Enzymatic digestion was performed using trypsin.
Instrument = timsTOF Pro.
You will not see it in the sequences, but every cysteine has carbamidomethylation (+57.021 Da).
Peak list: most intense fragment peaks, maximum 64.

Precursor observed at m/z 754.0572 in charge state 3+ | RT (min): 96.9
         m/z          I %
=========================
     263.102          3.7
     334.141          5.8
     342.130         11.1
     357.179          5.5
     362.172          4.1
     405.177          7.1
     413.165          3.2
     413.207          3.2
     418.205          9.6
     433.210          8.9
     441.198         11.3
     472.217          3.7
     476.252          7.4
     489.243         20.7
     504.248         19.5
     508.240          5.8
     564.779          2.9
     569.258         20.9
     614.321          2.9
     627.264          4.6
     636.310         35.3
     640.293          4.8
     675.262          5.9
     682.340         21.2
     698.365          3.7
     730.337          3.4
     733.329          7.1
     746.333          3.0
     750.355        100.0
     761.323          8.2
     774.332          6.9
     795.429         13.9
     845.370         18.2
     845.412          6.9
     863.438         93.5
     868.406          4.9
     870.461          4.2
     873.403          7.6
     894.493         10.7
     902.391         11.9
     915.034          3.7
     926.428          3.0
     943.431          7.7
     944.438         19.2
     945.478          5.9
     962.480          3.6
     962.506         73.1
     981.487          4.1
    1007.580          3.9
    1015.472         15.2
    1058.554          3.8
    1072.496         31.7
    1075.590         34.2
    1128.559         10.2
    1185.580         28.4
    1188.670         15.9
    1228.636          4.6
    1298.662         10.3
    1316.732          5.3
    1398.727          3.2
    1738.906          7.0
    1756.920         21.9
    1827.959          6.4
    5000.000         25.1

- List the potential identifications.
  AVFDVPEDAQIIVLNFANER - 0.99

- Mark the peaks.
  750.355 y6
863.438 y7
962.506 y8
636.310 y5
1075.590 y9
1072.496 b10
1185.580 b11
489.243 y4
944.438 b9
1188.670 y10
441.198 DVPE internal
342.130 PED internal
1298.662 b12
418.205 y3
433.210 b4
873.403 b8
733.329 y6-NH3
1827.959 y16
945.478 y8-NH3
1316.732 y11
362.172 VFD internal
1058.554 y9-NH3
472.217 y4-NH3
263.102 FD internal
413.165 PEDA internal
926.428 b9-H2O

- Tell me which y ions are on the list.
  y3, y4, y5, y6, y7, y8, y9, y10, y11 and y16.